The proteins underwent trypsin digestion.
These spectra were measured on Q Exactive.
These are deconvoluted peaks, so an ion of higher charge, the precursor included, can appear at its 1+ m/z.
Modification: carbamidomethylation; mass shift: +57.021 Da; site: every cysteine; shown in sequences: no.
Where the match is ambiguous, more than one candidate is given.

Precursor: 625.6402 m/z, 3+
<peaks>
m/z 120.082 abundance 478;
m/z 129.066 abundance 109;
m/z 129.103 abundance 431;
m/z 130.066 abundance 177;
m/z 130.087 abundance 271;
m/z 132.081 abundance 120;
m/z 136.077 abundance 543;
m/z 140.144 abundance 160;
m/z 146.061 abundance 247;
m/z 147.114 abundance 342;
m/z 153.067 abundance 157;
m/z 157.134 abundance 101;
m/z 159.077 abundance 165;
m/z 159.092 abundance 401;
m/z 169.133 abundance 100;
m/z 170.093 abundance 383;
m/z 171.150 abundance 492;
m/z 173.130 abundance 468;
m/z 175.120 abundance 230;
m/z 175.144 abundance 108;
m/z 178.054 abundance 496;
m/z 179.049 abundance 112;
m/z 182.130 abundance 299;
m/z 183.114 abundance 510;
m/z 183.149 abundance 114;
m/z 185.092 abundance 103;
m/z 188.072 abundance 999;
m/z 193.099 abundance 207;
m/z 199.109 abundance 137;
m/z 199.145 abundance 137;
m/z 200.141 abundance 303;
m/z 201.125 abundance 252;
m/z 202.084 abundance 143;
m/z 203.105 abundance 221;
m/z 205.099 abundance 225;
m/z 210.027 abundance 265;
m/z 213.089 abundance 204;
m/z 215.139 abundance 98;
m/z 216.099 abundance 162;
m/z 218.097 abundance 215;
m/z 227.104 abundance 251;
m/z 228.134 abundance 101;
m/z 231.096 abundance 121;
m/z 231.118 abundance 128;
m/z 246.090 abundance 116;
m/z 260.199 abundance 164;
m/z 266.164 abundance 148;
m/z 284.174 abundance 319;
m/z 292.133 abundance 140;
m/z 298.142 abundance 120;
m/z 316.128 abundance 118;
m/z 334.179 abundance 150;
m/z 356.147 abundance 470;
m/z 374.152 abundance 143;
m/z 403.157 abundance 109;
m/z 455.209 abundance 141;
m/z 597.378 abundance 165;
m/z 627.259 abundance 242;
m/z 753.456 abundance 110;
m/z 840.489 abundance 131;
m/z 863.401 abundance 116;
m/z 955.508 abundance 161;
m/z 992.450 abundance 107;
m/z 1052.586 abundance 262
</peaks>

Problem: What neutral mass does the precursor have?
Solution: The calculation (m/z − 1.00728) × 3 returns 1873.899 Da.

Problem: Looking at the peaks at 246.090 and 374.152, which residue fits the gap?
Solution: The separation is 128.062, consistent with glutamine (Q) at residue mass 128.059.

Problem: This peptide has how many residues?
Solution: Length: 17 residues.

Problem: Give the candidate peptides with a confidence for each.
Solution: NMQFSNTPDSGVSLLHK
P(correct): 99%

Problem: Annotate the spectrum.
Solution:
F immonium: 120.082
y1-H2O: 129.103
y1-NH3: 130.087
y1: 147.114
a2: 218.097
b2: 246.090
y2-H2O: 266.164
y2: 284.174
b3-H2O: 356.147
b3: 374.152
y5: 597.378
y7: 753.456
y8: 840.489
y9: 955.508
y10: 1052.586